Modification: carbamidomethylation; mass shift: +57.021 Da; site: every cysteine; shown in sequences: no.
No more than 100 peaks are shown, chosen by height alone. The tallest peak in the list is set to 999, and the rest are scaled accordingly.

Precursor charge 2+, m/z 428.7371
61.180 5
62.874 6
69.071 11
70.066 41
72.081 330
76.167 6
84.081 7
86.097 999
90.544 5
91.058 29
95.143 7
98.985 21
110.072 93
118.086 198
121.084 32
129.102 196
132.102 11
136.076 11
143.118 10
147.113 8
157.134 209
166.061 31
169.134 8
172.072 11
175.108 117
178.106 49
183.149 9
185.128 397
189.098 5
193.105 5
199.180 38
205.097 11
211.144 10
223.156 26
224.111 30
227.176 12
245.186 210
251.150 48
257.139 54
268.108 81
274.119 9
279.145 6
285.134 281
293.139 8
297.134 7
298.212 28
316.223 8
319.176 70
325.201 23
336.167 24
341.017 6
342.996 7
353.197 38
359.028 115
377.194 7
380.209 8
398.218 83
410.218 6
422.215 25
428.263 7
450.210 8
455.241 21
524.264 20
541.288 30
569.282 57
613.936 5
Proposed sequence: FHLGNLGV, 99%
Modified residues: none
Elemental formula: C40H61N11O10
Monoisotopic mass: 855.4603 Da
Precursor mass error: -0.7 ppm
Share of listed intensity explained: 55%
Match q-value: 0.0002
Protein match: Adenosylhomocysteinase (SAH1, P39954)
Species: Saccharomyces cerevisiae
Observed mass: 855.460 Da
Peptide ends: one end was not made by the enzyme
Residues the ladder does not order: F1-H2
Fragment annotation:
imm V 72.081
imm L/I 86.097
imm H 110.072
y1 118.086
int(GN) 172.072
y2 175.108
int(HL-CO) 223.156
int(HL) 251.150
a2 257.139
b2 285.134
b3-H2O 380.209
b3 398.218
int(HLGN) 422.215
b4 455.241
a5 541.288
b5 569.282

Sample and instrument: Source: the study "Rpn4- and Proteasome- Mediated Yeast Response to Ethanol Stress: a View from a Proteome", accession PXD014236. The sample is from Saccharomyces cerevisiae. The protease used was trypsin. Acquisition instrument: Q Exactive HF.